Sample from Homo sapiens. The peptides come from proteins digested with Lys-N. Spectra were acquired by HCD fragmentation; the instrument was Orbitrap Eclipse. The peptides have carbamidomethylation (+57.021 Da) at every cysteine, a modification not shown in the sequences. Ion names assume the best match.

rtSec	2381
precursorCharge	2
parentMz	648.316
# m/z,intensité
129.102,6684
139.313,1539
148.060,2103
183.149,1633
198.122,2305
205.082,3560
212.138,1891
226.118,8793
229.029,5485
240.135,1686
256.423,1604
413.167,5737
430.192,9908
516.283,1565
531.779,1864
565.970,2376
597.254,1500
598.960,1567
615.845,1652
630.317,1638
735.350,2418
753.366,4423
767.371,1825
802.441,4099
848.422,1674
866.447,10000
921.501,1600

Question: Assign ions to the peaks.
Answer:
- y1 +E, 148.060
- y2 +G, 205.082
- y4 +PQ, 430.192
- y6 +SL, 630.317
- b6, 753.366
- b7 +L, 866.447
- y4-NH3, 413.167
- b2-NH3, 240.135
- b6-H2O, 735.350
- b7-H2O, 848.422
- int. PQ-CO, 198.122
- int. PQ, 226.118

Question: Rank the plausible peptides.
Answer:
1. KQVYM(+15.99)SLPQGE [near certain, 99%]